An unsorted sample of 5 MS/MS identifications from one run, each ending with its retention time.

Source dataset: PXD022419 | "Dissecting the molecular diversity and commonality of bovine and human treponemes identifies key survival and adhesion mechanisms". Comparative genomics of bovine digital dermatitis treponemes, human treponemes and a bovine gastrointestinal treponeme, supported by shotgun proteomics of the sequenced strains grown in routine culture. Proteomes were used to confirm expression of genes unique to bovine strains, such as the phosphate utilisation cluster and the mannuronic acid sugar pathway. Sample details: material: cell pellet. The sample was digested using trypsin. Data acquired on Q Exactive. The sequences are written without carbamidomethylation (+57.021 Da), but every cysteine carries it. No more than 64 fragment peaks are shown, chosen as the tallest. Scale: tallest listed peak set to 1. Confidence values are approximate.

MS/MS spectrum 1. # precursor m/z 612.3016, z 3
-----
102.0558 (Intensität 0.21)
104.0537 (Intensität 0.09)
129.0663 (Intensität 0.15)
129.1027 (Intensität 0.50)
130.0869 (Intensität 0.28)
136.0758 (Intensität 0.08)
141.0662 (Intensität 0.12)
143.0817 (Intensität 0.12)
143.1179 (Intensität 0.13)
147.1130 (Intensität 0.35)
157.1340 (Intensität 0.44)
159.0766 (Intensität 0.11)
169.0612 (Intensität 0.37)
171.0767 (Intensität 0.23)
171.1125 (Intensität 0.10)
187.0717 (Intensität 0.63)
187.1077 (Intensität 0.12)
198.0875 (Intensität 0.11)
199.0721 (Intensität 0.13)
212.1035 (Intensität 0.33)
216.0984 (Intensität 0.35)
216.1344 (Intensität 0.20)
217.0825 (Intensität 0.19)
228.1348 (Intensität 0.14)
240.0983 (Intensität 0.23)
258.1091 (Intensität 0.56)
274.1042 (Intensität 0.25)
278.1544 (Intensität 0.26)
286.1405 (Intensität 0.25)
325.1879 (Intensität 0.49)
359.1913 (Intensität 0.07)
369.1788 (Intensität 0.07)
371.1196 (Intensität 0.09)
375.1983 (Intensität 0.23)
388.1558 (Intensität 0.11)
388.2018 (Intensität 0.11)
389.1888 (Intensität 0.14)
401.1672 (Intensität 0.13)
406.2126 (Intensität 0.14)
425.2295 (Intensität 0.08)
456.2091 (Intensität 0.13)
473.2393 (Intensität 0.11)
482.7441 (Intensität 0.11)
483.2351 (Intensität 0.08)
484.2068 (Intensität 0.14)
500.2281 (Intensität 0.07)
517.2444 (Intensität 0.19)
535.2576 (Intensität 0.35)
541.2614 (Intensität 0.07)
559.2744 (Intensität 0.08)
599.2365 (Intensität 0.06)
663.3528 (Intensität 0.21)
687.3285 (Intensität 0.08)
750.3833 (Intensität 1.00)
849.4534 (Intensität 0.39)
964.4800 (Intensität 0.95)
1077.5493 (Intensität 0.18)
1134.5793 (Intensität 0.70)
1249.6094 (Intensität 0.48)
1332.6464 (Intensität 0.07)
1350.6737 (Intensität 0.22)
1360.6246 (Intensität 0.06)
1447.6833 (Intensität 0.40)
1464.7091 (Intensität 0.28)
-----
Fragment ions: y1 = 147.1130 | y2 = 278.1544 | y3 = 406.2126 | y4 = 535.2576 | y5 = 663.3528 | y6 = 750.3833 | y7 = 849.4534 | y7++ = 425.2295 | y8 = 964.4800 | y8++ = 482.7441 | y10 = 1134.5793 | y11 = 1249.6094 | y12 = 1350.6737 | y13 = 1464.7091 | b2 = 187.0717 | b3 = 258.1091 | y1-H2O = 129.1027 | y1-NH3 = 130.0869 | y3-H2O = 388.2018 | y3-NH3 = 389.1888 | y4-H2O = 517.2444 | y12-H2O = 1332.6464 | y13-NH3 = 1447.6833 | b2-H2O = 169.0612 | b3-H2O = 240.0983 | a1 = 102.0558 | a2 = 159.0766 | int GA = 129.0663 | int GL-CO = 143.1179 | int GL = 171.1125 | int VS = 187.1077 | int NT-H2O = 198.0875 | int TD-H2O = 199.0721 | int NT = 216.0984 | int SK = 216.1344 | int TD = 217.0825 | int IN = 228.1348 | int TDG = 274.1042 | int DGL = 286.1405 | int DGLD = 401.1672 | int SKEQ = 473.2393 | immonium M = 104.0537
Candidate sequences:
1. EGAINTDGLDVSKEQMK (99%)
RT: 38.6 min

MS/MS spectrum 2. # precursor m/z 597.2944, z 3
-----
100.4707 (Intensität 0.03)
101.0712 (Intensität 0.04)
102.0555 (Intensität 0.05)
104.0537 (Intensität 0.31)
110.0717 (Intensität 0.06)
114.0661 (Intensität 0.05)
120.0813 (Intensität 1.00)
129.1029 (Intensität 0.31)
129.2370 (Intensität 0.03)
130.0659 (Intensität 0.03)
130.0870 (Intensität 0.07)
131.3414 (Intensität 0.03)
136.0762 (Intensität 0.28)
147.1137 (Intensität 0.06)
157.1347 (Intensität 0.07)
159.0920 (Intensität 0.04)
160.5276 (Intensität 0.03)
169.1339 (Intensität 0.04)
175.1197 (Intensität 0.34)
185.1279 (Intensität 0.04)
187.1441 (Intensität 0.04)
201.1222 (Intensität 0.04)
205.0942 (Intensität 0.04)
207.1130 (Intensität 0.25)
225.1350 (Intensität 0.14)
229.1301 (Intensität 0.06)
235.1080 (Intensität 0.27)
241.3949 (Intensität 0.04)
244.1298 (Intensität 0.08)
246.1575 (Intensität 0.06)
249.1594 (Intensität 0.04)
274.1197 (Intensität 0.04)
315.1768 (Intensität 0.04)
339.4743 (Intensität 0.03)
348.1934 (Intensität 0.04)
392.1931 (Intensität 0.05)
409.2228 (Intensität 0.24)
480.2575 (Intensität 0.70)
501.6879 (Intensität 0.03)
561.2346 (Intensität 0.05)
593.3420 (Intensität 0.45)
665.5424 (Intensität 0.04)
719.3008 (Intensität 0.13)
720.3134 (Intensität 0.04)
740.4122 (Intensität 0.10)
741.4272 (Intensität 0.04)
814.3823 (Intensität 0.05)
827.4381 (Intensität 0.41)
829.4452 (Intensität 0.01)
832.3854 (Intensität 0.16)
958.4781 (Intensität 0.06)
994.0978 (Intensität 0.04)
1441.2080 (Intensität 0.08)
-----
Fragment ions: y1 = 175.1197 | y2 = 246.1575 | y3 = 409.2228 | y4 = 480.2575 | y5 = 593.3420 | y6 = 740.4122 | y7 = 827.4381 | y8 = 958.4781 | b5 = 561.2346 | b7 = 719.3008 | b8 = 832.3854 | y2-NH3 = 229.1301 | y3-NH3 = 392.1931 | b8-H2O = 814.3823 | int AL-CO = 157.1347 | int AL = 185.1279 | int SF-CO = 207.1130 | int SF = 235.1080 | int DK = 244.1298 | int SFL = 348.1934 | immonium E = 102.0555 | immonium M = 104.0537 | immonium F = 120.0813 | immonium Y = 136.0762
Candidate sequences:
1. GMDKESALMSFLAYAR (90%)
2. GMDKESAIMSFLAYAR (10%)
These differ only by I and L, which have the same mass.
RT: 68.0 min

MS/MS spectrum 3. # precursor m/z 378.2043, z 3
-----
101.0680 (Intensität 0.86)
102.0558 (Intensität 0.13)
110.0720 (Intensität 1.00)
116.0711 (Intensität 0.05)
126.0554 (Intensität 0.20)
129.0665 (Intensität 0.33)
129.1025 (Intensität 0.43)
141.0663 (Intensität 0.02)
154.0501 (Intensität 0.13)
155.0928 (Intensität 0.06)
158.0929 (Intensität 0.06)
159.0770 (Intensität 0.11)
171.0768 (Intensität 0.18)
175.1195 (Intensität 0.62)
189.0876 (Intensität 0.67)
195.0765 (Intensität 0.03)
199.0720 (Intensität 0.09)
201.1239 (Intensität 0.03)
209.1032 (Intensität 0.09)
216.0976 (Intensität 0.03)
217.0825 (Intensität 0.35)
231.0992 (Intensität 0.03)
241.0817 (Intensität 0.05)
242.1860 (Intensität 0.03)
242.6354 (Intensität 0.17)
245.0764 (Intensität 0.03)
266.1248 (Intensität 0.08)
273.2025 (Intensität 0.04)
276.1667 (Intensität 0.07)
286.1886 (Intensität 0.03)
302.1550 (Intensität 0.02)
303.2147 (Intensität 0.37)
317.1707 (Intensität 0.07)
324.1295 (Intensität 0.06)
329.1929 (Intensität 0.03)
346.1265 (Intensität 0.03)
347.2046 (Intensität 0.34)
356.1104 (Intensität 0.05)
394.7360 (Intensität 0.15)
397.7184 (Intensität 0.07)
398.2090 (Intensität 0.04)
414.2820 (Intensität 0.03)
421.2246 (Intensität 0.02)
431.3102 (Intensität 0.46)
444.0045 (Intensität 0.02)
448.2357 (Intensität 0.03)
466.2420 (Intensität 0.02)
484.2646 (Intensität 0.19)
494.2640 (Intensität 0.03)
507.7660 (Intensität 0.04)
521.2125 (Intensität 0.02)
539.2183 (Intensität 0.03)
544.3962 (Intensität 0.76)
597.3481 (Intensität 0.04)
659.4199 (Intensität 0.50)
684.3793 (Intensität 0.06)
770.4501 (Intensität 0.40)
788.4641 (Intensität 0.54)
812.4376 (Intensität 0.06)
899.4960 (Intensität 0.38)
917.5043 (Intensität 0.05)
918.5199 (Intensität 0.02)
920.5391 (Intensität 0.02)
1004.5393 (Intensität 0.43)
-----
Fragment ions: y1 = 175.1195 | y2 = 303.2147 | y3 = 431.3102 | y4 = 544.3962 | y5 = 659.4199 | y6 = 788.4641 | y6++ = 394.7360 | y7 = 917.5043 | y8 = 1004.5393 | b2 = 129.0665 | b3 = 216.0976 | y1-NH3 = 158.0929 | y2-NH3 = 286.1886 | y3-NH3 = 414.2820 | y6-H2O = 770.4501 | y7-H2O = 899.4960 | y8-NH3++ = 494.2640 | int AS-H2O = 141.0663 | int AS = 159.0770 | int SE-CO = 189.0876 | int SE-H2O = 199.0720 | int SE = 217.0825 | int LK = 242.1860 | int ED = 245.0764 | int SEE = 346.1265 | immonium E = 102.0558
Candidate sequences:
1. GASEEDLKKR (99%)
Further peaks fit a co-eluting peptide: DAHQSLHATR (3+, m/z 379.19): y2 = 276.1667 | b3 = 324.1295 | y3 = 347.2046 | y4 = 484.2646 | b5 = 539.2183 | y5 = 597.3481 | y6 = 684.3793 | y7 = 812.4376
RT: 13.9 min

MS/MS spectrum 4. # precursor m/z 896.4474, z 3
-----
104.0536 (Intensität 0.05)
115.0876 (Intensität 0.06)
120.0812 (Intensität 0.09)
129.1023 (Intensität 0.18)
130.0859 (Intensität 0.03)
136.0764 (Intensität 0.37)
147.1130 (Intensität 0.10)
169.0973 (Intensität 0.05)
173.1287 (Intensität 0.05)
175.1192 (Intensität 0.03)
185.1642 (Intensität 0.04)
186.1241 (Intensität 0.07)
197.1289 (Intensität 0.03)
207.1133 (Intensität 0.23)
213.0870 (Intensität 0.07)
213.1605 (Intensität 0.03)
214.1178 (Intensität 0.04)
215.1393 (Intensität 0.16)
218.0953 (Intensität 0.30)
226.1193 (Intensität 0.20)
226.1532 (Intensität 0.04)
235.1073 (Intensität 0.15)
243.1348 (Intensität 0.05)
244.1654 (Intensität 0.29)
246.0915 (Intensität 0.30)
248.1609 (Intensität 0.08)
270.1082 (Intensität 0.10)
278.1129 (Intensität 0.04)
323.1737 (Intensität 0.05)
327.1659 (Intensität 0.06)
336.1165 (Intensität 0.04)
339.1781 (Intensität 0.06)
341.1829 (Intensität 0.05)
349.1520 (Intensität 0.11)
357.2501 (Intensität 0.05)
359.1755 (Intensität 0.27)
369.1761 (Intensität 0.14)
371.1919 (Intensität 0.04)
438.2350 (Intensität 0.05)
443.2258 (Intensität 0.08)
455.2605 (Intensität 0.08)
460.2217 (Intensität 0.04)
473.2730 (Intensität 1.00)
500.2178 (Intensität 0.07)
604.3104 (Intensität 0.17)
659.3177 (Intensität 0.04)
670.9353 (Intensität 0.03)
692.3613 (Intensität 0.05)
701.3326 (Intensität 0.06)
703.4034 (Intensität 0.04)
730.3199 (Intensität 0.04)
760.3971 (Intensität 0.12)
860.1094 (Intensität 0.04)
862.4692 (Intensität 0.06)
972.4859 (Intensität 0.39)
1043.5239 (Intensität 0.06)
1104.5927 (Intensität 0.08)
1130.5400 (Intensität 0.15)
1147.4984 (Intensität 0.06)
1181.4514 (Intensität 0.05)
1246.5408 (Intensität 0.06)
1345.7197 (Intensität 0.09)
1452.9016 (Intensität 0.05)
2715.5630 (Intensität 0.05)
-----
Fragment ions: y1 = 147.1130 | y2 = 248.1609 | y4 = 473.2730 | y5 = 604.3104 | y7 = 760.3971 | y9 = 972.4859 | y10 = 1043.5239 | y11 = 1130.5400 | b2 = 246.0915 | b3 = 359.1755 | b4 = 460.2217 | b7 = 659.3177 | b12 = 1147.4984 | b13 = 1246.5408 | y1-H2O = 129.1023 | y1-NH3 = 130.0859 | y4-H2O = 455.2605 | b5-NH3 = 500.2178 | a2 = 218.0953 | int AP = 169.0973 | int VL-CO = 185.1642 | int IT-H2O = 197.1289 | int PD = 213.0870 | int VL = 213.1605 | int GGV = 214.1178 | int IT = 215.1393 | int PQ = 226.1193 | int PDG = 270.1082 | int PQT = 327.1659 | int PDGV = 369.1761 | immonium M = 104.0536
Candidate sequences:
1. NMITGAAQMDGGVLVVSAPDGVMPQTK (99%)
Further peaks fit a co-eluting peptide: AYNVGALELGLGYDLPK (2+, m/z 896.98): b2 = 235.1073 | y2 = 244.1654 | b3 = 349.1520 | y3 = 357.2501 | y6 = 692.3613 | y8 = 862.4692 | y10 = 1104.5927
RT: 68.8 min

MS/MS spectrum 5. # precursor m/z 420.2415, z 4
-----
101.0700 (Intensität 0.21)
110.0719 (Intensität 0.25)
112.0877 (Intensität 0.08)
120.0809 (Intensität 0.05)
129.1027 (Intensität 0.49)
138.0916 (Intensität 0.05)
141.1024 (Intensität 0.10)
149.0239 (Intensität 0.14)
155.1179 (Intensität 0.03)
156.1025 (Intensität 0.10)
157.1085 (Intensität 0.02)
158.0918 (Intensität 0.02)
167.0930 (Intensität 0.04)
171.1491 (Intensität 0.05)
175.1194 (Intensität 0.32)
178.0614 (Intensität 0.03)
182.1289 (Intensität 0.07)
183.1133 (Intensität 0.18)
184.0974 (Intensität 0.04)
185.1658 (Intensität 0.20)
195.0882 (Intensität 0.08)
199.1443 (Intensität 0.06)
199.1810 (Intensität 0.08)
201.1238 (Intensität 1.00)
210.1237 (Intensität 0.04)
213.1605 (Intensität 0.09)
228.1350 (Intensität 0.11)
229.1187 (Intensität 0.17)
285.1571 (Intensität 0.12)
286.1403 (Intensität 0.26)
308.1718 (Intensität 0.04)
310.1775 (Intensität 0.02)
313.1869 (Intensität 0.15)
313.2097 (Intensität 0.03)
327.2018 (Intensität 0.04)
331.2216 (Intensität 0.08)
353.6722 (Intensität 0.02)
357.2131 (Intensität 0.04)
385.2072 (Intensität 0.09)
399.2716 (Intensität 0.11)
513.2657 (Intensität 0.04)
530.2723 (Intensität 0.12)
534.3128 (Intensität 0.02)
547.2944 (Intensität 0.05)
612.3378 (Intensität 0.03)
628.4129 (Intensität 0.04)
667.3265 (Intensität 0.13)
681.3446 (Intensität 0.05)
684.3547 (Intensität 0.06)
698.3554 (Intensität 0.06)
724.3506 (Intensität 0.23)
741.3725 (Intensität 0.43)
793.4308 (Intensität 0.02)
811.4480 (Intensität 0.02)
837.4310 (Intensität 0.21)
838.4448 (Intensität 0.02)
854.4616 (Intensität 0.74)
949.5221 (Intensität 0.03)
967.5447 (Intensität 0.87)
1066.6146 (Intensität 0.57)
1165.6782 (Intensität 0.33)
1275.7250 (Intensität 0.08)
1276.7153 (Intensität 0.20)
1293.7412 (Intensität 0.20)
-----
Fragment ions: y1 = 175.1194 | y2 = 331.2216 | y4 = 547.2944 | y5 = 684.3547 | y6 = 741.3725 | y7 = 854.4616 | y8 = 967.5447 | y9 = 1066.6146 | y10 = 1165.6782 | y11 = 1293.7412 | b2 = 229.1187 | b3 = 286.1403 | b4 = 385.2072 | b5 = 513.2657 | b6 = 612.3378 | y1-H2O = 157.1085 | y1-NH3 = 158.0918 | y2-H2O = 313.2097 | y4-NH3 = 530.2723 | y5-NH3 = 667.3265 | y6-NH3 = 724.3506 | y7-NH3 = 837.4310 | y11-H2O = 1275.7250 | y11-NH3 = 1276.7153 | a2 = 201.1238 | a4 = 357.2131 | int GH-CO = 167.0930 | int VV-CO = 171.1491 | int VI-CO = 185.1658 | int GH = 195.0882 | int VV = 199.1443 | int VI = 213.1605 | int VQ = 228.1350 | int GVQ = 285.1571 | int LGH = 308.1718 | int VQV = 327.2018 | immonium Q = 101.0700 | immonium H = 110.0719 | immonium R-NH3 = 112.0877
Candidate sequences:
1. DLGVQVVILGHSERR (99%)
RT: 46.3 min